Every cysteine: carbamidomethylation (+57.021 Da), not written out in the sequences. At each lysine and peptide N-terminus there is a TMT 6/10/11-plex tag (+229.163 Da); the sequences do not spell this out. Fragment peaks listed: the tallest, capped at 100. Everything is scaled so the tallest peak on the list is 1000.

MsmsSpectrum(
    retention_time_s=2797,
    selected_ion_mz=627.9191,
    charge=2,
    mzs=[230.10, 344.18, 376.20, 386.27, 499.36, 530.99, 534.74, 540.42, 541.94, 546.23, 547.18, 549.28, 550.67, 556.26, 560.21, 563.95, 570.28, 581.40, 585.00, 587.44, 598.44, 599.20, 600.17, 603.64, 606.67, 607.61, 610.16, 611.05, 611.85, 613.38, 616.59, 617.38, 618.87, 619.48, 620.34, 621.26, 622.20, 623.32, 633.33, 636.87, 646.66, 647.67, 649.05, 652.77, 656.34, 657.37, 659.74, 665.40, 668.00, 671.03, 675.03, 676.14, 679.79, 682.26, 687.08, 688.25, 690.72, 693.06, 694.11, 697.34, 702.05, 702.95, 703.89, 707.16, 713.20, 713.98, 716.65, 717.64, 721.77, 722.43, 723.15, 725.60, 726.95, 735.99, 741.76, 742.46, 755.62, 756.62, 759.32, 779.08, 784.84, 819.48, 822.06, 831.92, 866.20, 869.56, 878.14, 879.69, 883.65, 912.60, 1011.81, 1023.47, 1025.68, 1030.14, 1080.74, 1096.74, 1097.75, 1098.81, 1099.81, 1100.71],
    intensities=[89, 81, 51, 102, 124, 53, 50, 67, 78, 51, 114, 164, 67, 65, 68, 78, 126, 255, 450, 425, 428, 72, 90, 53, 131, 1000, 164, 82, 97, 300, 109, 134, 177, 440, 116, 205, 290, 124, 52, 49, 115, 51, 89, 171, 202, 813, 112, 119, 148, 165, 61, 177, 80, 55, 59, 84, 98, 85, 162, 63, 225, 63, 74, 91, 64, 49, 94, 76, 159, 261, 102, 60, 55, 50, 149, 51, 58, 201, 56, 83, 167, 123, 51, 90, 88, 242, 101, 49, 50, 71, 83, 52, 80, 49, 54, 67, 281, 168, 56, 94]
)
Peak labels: 376.20: y1 | 560.21: y3 | 657.37: y4 | 756.62: y5 | 869.56: y6 | 386.27: b1 | 499.36: b2 | 598.44: b3 | 879.69: b6 | 581.40: b3-NH3 | 618.87: precursor-H2O 2+
Possible peptides:
* RLVPPSK: 0.85
Modifications: only the fixed ones
Error: +0.9 ppm
Explained intensity: 18%
Backbone bonds with an ion: 5 of 6
Measured neutral mass: 1253.824 Da
Residues whose order the peaks leave open: P5-S6

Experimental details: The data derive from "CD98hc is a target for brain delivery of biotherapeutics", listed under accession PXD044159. Sample origin: Homo sapiens. The protein sample was treated with trypsin for digestion. For these measurements the instrument was Orbitrap Fusion and fragmentation was done by CID. Expect fragment mass errors of up to 0.5 m/z.